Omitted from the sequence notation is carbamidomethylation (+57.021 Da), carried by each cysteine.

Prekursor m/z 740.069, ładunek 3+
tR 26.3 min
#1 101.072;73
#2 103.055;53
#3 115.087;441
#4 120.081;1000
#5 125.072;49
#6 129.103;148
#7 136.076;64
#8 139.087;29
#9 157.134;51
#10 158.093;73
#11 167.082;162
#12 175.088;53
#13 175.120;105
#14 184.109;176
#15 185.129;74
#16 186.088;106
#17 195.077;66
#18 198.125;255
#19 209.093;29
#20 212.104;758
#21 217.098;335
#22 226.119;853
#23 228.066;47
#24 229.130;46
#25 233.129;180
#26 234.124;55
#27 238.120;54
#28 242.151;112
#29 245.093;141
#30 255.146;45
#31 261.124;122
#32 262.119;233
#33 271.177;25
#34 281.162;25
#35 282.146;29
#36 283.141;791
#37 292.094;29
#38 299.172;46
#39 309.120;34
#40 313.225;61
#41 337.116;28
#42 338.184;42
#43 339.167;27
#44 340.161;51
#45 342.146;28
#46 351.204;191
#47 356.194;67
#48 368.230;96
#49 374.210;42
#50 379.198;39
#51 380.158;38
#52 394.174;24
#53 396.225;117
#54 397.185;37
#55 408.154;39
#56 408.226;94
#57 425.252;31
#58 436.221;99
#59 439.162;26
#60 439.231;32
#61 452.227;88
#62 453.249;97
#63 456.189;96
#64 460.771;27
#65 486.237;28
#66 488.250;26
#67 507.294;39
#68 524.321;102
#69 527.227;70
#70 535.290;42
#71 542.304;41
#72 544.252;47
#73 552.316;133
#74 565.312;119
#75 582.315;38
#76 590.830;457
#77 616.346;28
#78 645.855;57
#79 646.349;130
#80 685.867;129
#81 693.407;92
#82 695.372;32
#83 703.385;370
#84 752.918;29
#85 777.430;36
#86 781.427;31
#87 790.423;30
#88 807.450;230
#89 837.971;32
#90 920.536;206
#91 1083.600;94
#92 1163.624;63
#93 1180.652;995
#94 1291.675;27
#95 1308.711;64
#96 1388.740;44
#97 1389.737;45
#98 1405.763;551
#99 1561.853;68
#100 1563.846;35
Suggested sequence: FNPNAIGVPQPYLNKLNYR (secure, 99%)
Monoisotopic mass: 2217.1695 Da | Backbone bonds with an ion: 15 of 18 | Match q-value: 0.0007 | Protein match: Cartilage intermediate layer protein 1 (CILP, O75339) | Location: 842-860 | Taxon: Homo sapiens | Measured neutral mass: 2217.185 Da | Residues the ladder does not order: F1-N2, P3-A5
Explained peaks:
120.081	Imm-F
1180.652	y(9)
226.119	internal PQ
283.141	internal PNA
212.104	internal NP
1405.763	y(11)
590.830	y(9)^2
703.385	y(11)^2
198.125	internal PQ-CO
262.119	b(2)
807.450	y(6)
920.536	y(7)
233.129	internal PY-CO
184.109	internal NP-CO
245.093	b(2)-NH3
552.316	internal PNAIGV
646.349	y(10)-NH3^2
261.124	internal PY
565.312	y(4)
396.225	internal PNAI
242.151	internal AIG
186.088	internal NA
175.120	y(1)
453.249	internal PNAIG
456.189	b(4)-NH3
1083.600	y(8)
693.407	y(5)
452.227	y(3)
185.129	internal AI
158.093	y(1)-NH3
101.072	Imm-Q
527.227	b(5)-NH3
1561.853	y(13)
356.194	internal NAIG
1308.711	y(10)
136.076	Imm-Y
1163.624	y(9)-NH3
234.124	a(2)
157.134	internal AI-CO
544.252	b(5)
299.172	internal NAI
1389.737	y(11)-NH3 iso1
1388.740	y(11)-NH3
374.210	internal PYL
338.184	y(2)
542.304	y(8)^2
582.315	y(9)-NH3^2
397.185	internal NPNA
837.971	y(14)^2
781.427	y(13)^2
790.423	y(6)-NH3
752.918	y(12)^2
616.346	internal PYLNK
486.237	internal PQPY
342.146	b(3)-NH3
460.771	y(7)^2
1291.675	y(10)-NH3
488.250	internal PYLN

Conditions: Source organism: Homo sapiens. Sample conditions: material: articular cartilage; extract: superficial zone. The peptides come from proteins digested with trypsin. Source instrument: Q Exactive.